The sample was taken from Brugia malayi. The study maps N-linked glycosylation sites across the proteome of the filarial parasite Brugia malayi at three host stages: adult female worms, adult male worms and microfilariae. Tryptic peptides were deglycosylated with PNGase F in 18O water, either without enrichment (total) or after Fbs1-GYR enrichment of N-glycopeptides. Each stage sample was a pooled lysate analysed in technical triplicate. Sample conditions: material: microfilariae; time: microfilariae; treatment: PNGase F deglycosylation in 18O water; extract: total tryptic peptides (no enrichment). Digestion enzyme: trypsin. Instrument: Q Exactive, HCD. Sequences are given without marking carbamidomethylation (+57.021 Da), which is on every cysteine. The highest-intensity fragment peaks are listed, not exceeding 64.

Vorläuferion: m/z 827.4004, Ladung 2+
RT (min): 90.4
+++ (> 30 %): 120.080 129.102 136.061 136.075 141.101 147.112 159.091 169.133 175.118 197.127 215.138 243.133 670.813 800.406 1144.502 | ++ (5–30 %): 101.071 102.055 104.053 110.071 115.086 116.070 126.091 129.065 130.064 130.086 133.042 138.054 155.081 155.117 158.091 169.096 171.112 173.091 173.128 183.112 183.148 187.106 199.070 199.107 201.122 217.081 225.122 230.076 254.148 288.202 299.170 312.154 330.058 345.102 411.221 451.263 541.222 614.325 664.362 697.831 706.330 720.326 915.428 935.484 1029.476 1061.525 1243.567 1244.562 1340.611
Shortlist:
#1 ELAPVDNDWYYIR: 99%
Mods: none | Calculated monoisotopic mass: 1652.7835 Da | Intensity explained: 62% | Backbone bonds with an ion: 11 of 12 | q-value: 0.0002 | Protein match: 40S ribosomal protein S19S, putative (bma-rps-19.2, A0A0K0J045) | Organism: Brugia malayi | Neutral mass: 1652.786 Da
Annotated peaks: [(175.118, "y1"), (288.202, "y2"), (451.263, "y3"), (614.325, "y4"), (800.406, "y5"), (915.428, "y6"), (1029.476, "y7"), (1144.502, "y8"), (1243.567, "y9"), (1340.611, "y10"), (670.813, "y10(2+)"), (706.330, "y11(2+)"), (243.133, "b2"), (411.221, "b4"), (158.091, "y1-17"), (225.122, "b2-18"), (102.055, "a1"), (215.138, "a2"), (141.101, "internal AP-28"), (169.096, "internal AP"), (169.133, "internal PV-28"), (197.127, "internal PV"), (230.076, "internal DN"), (312.154, "internal PVD"), (345.102, "internal DND"), (541.222, "internal PVDND"), (136.075, "Imm-Y"), (159.091, "Imm-W"), (1244.562, "y9 13C")]